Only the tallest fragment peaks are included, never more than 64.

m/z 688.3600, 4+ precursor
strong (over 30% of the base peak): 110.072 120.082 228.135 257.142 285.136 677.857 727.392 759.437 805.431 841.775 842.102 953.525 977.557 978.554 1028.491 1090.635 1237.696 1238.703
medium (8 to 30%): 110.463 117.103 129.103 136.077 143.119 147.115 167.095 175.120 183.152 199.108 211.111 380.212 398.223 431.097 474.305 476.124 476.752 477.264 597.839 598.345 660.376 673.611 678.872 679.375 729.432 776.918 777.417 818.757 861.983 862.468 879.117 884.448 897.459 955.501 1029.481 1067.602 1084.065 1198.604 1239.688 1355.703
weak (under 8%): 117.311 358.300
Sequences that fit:
1. VQAERPDTMLGVVC(cam)GALH(cam)VADVSLR 0.90
Mods: carbamidomethylation on C14 and carbamidomethylation on H18
Formula: C116H196N36O37S2
Bond coverage: 15 of 24
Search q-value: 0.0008
Protein: Acetyl-CoA carboxylase 1 (ACACA, Q13085)
Position in protein: 621-645
Observed mass: 2749.411 Da
Order not shown by the fragments: A3-R5, P6-T8, G15-L17, A20-D21, V22-L24
Explained peaks: {"110.072": "H immonium", "175.120": "y1", "211.111": "b2-NH3", "228.135": "b2", "474.305": "y4", "477.264": "y8 2+", "597.839": "y11 2+", "598.345": "y11 2+ iso1", "660.376": "y6", "677.857": "y12 2+", "727.392": "y13 2+", "759.437": "y7", "776.918": "y14 2+", "777.417": "y14 2+ iso1", "805.431": "y15 2+", "841.775": "y23 3+", "842.102": "y23 3+ iso1", "861.983": "y16 2+", "884.448": "y24 3+", "897.459": "b8", "953.525": "y8", "1028.491": "b9", "1084.065": "y20 2+", "1198.604": "b11"}

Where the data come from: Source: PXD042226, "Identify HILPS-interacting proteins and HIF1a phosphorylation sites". Sample origin: Homo sapiens. Recorded for this sample: material: RNA pull-down eluate; treatment: bait: biotinylated sense HILPS RNA. Proteins were cut into peptides with trypsin. MS2 spectra: HCD, acquired on Q Exactive.